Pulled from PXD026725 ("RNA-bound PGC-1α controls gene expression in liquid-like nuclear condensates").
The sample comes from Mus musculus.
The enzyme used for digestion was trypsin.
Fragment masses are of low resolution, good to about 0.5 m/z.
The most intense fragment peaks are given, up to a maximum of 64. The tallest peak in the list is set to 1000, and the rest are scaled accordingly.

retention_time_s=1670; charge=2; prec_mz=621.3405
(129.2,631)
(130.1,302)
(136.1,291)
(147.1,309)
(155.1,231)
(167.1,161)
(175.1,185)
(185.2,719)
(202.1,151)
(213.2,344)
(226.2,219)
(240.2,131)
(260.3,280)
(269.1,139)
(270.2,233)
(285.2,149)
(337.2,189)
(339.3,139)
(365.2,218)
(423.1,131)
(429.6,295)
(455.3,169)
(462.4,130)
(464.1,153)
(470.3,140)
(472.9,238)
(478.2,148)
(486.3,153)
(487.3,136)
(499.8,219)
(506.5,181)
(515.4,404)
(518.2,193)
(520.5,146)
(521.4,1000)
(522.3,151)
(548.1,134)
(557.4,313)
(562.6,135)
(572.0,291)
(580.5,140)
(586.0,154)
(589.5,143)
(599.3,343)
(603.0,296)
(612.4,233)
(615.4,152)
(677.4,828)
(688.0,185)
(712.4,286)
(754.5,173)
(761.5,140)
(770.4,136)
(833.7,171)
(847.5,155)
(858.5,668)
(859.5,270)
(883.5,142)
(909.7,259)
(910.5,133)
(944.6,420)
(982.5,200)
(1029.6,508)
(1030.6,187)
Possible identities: {"VLGNPKN(deam)EELK": "98%"}
Mods: deamidation on N7
Elemental formula: C54H92N14O19
Mass error: +0.1 ppm
Matched intensity: 34%
Bond coverage: 7 of 10
Protein match: Myosin light chain 6B (Myl6b, Q8CI43)
Species: Mus musculus
Precursor neutral mass: 1240.666 Da
Ion assignments:
147.1,y1
260.3,y2
761.5,y6
858.5,y7
1029.6,y9
515.4,y9^2
572.0,y10^2
213.2,b2
270.2,b3
982.5,b9
129.2,y1-H2O
615.4,y5-H2O
185.2,a2
612.4,precursor-H2O^2
859.5,y7 iso1
1030.6,y9 iso1